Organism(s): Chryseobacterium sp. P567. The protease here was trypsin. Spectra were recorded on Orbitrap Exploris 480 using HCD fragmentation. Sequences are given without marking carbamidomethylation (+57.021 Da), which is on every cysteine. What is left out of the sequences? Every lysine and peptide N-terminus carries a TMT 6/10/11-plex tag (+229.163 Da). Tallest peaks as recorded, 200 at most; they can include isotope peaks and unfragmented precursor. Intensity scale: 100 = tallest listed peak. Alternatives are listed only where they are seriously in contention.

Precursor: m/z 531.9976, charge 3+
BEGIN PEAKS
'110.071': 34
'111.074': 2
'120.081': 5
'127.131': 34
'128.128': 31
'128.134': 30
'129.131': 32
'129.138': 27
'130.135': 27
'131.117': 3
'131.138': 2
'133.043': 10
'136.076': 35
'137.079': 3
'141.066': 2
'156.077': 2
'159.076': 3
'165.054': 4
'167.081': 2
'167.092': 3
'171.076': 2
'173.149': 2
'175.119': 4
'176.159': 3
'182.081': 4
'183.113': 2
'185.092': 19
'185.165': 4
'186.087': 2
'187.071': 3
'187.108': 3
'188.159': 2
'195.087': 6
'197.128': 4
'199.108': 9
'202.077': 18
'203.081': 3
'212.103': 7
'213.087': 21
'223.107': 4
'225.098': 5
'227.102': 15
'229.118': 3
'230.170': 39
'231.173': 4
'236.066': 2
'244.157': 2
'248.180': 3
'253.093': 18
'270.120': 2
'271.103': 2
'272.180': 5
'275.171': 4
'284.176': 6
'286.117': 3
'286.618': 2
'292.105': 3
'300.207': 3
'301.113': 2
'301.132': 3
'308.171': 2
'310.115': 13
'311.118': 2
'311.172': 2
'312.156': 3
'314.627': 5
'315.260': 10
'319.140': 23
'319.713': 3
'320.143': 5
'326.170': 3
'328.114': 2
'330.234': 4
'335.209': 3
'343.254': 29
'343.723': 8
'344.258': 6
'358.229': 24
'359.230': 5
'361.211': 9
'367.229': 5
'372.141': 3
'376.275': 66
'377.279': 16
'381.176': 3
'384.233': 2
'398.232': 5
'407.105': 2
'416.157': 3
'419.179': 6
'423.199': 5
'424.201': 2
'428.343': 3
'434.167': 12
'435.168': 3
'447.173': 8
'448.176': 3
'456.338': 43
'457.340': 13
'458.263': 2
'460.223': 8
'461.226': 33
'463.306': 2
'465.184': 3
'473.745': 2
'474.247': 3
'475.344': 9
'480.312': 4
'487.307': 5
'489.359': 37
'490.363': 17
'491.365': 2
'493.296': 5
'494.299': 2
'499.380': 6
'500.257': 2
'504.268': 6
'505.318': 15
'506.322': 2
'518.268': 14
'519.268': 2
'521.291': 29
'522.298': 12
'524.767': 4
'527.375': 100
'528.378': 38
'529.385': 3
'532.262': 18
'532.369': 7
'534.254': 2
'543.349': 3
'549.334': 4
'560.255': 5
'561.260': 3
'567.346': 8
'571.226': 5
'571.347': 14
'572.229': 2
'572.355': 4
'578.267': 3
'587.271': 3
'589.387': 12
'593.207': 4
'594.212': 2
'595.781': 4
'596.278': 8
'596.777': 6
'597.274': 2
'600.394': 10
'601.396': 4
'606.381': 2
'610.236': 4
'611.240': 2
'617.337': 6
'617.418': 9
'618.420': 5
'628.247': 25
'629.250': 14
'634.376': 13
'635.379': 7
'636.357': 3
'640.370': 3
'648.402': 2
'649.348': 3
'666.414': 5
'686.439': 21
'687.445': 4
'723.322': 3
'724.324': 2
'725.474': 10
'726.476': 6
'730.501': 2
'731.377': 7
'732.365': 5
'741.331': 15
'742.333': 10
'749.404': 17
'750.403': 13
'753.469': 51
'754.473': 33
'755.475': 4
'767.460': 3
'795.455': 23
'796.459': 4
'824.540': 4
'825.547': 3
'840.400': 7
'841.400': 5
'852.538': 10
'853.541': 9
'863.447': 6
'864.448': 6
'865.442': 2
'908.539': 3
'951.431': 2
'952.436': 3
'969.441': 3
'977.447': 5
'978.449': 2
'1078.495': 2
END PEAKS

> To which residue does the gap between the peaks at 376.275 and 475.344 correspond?
The interval measures 99.069 and matches valine (V), residue mass 99.068.

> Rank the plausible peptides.
HLSVEIPNVK
ID confidence: almost certain, 99%

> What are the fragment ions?
376.28 (y1); 475.34 (y2); 589.39 (y3); 686.44 (y4); 343.72 (y4++); 367.23 (b1); 480.31 (b2); 567.35 (b3); 284.18 (b3++); 666.41 (b4); 795.46 (b5); 398.23 (b5++); 908.54 (b6); 335.21 (y4-NH3++); 505.32 (y7-H2O++); 549.33 (b3-H2O); 275.17 (b3-H2O++); 648.40 (b4-H2O); 767.46 (a5); 110.07 (immonium H); 230.17 (intact tag); 127.13 (tag reporter); 128.13 (tag reporter); 128.13 (tag reporter); 129.13 (tag reporter); 129.14 (tag reporter); 130.14 (tag reporter); 131.14 (tag reporter); 111.07 (immonium H isotope); 231.17 (intact tag isotope); 377.28 (y1 isotope); 687.45 (y4 isotope); 796.46 (b5 isotope)

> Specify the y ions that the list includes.
y1, y2, y3 and y4.

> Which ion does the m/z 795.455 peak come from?
What appears at m/z 795.455 is b5, namely the first 5 residues (HLSVE), charge 1+.